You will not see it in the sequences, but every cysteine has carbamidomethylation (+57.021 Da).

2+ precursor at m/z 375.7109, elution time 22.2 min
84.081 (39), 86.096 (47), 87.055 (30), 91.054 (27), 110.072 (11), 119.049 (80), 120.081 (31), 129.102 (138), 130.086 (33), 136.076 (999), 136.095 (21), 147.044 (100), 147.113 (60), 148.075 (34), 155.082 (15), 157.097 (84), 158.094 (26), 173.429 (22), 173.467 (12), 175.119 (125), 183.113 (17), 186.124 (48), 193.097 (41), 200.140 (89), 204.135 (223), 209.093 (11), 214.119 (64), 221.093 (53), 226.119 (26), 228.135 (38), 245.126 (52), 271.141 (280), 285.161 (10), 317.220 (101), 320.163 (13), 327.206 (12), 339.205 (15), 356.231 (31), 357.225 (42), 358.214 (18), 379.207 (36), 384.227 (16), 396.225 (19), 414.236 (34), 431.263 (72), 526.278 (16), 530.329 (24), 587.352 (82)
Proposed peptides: {"YGVNIGK": "99%"}
Modifications: none
Chemical formula: C34H55N9O10
Precursor error: +0.1 ppm
Bonds covered: 6 of 6
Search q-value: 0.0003
Fragment ions:
- immonium Y, 136.08
- internal-GVN, 271.14
- y2, 204.14
- y1-H2O, 129.10
- y3, 317.22
- internal-NI-CO, 200.14
- internal-GV, 157.10
- y6, 587.35
- y4, 431.26
- internal-VN, 214.12
- y1, 147.11
- b2, 221.09
- y2-H2O, 186.12
- immonium L/I, 86.10
- a2, 193.10
- immonium K-NH3, 84.08
- internal-NI, 228.14
- y4-NH3, 414.24
- y1-NH3, 130.09
- immonium N, 87.06
- y5, 530.33
- internal-GVNI, 384.23
- b3, 320.16
- internal-VNI, 327.21

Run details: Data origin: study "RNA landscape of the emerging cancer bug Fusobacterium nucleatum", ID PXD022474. Species of origin: Fusobacterium nucleatum subsp. nucleatum ATCC 23726. Conditions of this sample: strain: ATCC 23726. The digesting enzyme was trypsin. Fragmentation: HCD; instrument: Orbitrap Fusion.